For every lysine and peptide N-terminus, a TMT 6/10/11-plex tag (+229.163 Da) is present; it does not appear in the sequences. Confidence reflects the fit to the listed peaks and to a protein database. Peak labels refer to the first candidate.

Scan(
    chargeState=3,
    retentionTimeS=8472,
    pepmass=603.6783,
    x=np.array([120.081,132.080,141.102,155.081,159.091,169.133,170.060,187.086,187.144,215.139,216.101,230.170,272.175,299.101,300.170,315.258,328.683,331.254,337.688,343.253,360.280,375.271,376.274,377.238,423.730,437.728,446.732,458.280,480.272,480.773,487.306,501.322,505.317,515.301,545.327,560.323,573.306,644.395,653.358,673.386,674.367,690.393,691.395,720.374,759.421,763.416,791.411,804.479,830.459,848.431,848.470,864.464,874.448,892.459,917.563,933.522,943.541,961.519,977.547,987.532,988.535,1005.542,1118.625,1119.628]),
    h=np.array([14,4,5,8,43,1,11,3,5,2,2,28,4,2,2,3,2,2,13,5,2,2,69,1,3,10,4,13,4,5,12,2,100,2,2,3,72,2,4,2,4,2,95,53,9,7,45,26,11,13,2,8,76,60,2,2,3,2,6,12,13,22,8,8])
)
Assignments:
y2 505.317
y3 691.395
b6-H2O 874.448
b3 573.306
y1 376.274
b6 892.459
b4 720.374
b5 791.411
Imm-W 159.091
tag ion 230.170
y4 804.479
b7 1005.542
Imm-F 120.081
y3-NH3^2+ 337.688
b2 458.280
b7-H2O isotope 988.535
y2-H2O 487.306
b7-H2O 987.532
b8 isotope 1119.628
b8 1118.625
a6 864.464
a5 763.416
a7 977.547
b1 343.253
TL-CO internal 187.144
LW-CO internal 272.175
y3-NH3 674.367
a1 315.258
y7^2+ 545.327
y3-H2O 673.386
y5 917.563
LW internal 300.170
TL internal 215.139
Shortlist:
* LDDFATLLWEK - firm
Mods: only the fixed ones; Chemical formula: C80[13C]8H135N15[15N]2O23; Bond coverage: 10 of 10; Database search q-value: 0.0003; Protein match: Atlastin (atl, Q9VC57); Organism: Drosophila melanogaster; Residues the ladder does not order: none

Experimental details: Sample from Drosophila melanogaster. The sample: run type: fraction series; strain: w1118; material: thorax (skeletal muscle), male; mixed conditions: age 1 week and 8 weeks; fraction: 4. The proteins underwent trypsin digestion. The mass spectrometer used was Orbitrap Fusion, with HCD as the fragmentation method.